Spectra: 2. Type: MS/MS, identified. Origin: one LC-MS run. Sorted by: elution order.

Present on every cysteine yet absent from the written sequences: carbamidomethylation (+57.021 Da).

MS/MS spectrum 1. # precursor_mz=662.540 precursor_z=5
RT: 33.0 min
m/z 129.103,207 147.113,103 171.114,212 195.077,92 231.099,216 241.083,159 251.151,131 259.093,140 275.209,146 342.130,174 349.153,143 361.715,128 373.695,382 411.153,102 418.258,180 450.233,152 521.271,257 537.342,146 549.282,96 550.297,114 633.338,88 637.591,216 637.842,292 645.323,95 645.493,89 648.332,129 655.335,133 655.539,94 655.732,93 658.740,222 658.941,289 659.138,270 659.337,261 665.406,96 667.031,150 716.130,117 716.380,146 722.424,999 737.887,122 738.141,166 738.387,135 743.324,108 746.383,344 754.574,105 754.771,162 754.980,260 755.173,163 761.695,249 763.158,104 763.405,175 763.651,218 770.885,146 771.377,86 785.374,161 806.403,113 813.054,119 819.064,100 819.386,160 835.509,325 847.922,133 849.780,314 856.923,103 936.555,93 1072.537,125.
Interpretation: EETSSNLPGKEHPGRPPSSPTDATIGQYVKK as its M+1 isotope - highly likely
Monoisotopic mass: 3306.6480 Da
Assigned peaks: 147.113 [y1 +K]; 275.209 [y2 +K]; 537.342 [y4 +YV]; 665.406 [y5 +Q]; 722.424 [y6 +G]; 361.715 [y6^2]; 835.509 [y7 +I]; 418.258 [y7^2]; 936.555 [y8 +T]; 667.031 [y19^3]; 849.780 [y24^3]; 259.093 [b2 +EE]; 129.103 [y1-H2O]; 241.083 [b2-H2O]; 342.130 [b3-H2O]; 743.324 [b7-H2O]; 231.099 [a2]; 658.740 [precursor-H2O^5]; 658.941 [precursor-NH3^5]; 349.153 [internal GQY]; 549.282 [internal PGKEH]; 659.138 [precursor-NH3^5+i]; 659.337 [precursor-NH3^5+2i]

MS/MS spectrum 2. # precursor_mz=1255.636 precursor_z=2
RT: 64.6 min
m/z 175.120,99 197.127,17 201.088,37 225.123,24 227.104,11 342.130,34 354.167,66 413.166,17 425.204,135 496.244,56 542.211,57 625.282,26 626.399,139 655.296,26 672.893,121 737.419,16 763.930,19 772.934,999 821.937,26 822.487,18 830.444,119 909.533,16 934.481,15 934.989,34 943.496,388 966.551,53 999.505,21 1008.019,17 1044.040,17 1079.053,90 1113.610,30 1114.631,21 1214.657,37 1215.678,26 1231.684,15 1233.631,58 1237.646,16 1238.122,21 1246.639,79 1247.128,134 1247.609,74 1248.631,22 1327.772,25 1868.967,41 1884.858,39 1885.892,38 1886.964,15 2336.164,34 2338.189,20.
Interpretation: (-17.03)-QLEAAEPEDAELTFGSGRPQLLR - almost certain
Monoisotopic mass: 2509.2449 Da
Assigned peaks: 175.120 [y1 +R]; 626.399 [y5]; 1231.684 [y11]; 672.893 [y12^2 +L]; 737.419 [y13^2 +E]; 772.934 [y14^2 +A]; 830.444 [y15^2 +D]; 943.496 [y17^2 +PE]; 1008.019 [y18^2 +E]; 1079.053 [y20^2 +AA]; 225.123 [b2 +(-17.03)-QL]; 354.167 [b3 +E]; 425.204 [b4 +A]; 496.244 [b5 +A]; 625.282 [b6 +E]; 1884.858 [b18]; 2336.164 [b22]; 822.487 [y7-NH3]; 909.533 [y8-NH3]; 966.551 [y9-NH3]; 1113.610 [y10-NH3]; 1214.657 [y11-NH3]; 1327.772 [y12-NH3]; 763.930 [y14-H2O^2]; 821.937 [y15-NH3^2]; 1868.967 [y17-NH3]; 934.481 [y17-H2O^2]; 934.989 [y17-NH3^2]; 999.505 [y18-NH3^2]; 197.127 [a2]; 1246.639 [precursor-H2O^2]; 1247.128 [precursor-NH3^2]; 201.088 [internal EA]; 227.104 [internal EP]; 342.130 [internal PED]; 413.166 [internal PEDA]; 542.211 [internal PEDAE]; 655.296 [internal PEDAEL]

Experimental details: The sample was obtained from Homo sapiens. enzyme=trypsin. Ions fragmented via HCD.